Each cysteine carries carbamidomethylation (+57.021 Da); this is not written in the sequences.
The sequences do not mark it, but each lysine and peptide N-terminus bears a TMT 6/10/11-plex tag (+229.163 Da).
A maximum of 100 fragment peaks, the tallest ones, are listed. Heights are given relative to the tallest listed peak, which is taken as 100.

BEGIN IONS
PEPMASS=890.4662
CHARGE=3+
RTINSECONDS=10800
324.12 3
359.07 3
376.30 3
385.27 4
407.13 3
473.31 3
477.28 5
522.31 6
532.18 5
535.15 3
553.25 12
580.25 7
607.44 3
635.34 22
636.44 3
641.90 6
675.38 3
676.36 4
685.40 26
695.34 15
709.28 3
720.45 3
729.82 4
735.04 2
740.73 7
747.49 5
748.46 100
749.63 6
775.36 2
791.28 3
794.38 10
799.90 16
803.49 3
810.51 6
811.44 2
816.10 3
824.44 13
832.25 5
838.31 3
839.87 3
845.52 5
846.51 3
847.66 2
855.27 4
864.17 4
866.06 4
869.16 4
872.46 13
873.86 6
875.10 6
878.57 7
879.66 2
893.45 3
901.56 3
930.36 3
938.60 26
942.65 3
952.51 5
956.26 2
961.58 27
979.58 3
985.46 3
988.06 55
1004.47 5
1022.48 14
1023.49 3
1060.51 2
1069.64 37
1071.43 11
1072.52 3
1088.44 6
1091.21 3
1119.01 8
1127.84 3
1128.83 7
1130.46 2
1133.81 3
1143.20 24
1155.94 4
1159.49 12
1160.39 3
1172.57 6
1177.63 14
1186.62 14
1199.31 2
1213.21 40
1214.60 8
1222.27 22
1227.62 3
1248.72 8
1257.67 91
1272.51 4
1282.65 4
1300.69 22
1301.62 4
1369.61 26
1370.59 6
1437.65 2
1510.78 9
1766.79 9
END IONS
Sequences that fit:
- EYLLPPETQPLHEVVYFSAAH, probability 0.99
Precursor error: +1.0 ppm; Explained intensity: 75%; Bonds covered: 18 of 20; Protein match: Origin recognition complex subunit 3 (ORC3, Q9UBD5); Species: Homo sapiens; Observed mass: 2668.377 Da; Specificity: one end was not made by the enzyme; Order not fixed by the main ion series: E1-Y2, P10-L11
Fragment assignments: {"y_4": 385.27, "b_2": 522.31, "y_5": 532.18, "y_10²⁺": 580.25, "a_3": 607.44, "b_3": 635.34, "b_3 13C": 636.44, "y_12²⁺": 685.40, "y_6": 695.34, "a_4": 720.45, "b_4": 748.46, "b_4 13C": 749.63, "y_7": 794.38, "y_14²⁺": 799.90, "b_12²⁺": 824.44, "b_5": 845.52, "b_5 13C": 846.51, "y_8": 893.45, "b_14²⁺": 938.60, "b_6": 942.65, "y_17²⁺": 961.58, "b_15²⁺": 988.06, "y_9-H2O": 1004.47, "y_9": 1022.48, "y_9 13C": 1023.49, "b_16²⁺": 1069.64, "b_7": 1071.43, "b_7 13C": 1072.52, "b_17²⁺": 1143.20, "y_10": 1159.49, "y_10 13C": 1160.39, "b_8": 1172.57, "b_18-H2O²⁺": 1177.63, "b_18²⁺": 1186.62, "b_19-H2O²⁺": 1213.21, "b_19²⁺": 1222.27, "b_20²⁺": 1257.67, "b_9-H2O": 1282.65, "b_9": 1300.69, "b_9 13C": 1301.62, "y_12": 1369.61, "y_12 13C": 1370.59, "b_11": 1510.78}

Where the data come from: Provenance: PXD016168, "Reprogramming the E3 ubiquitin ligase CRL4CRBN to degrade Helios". The sample was sourced from Homo sapiens. Conditions of this sample: run type: fraction series; strain: Jurkat; material: cells; health: T-cell acute lymphoblastic leukemia cell line; time: 4 hours; tmt channels: vehicle (DMSO) x3, ALV1 1 µM, ALV2 1 µM; fraction: 1. Enzymatic digestion was performed using trypsin. Fragmentation was carried out by CID, with Orbitrap Fusion Lumos as the instrument. Expect fragment mass errors of up to 0.5 m/z.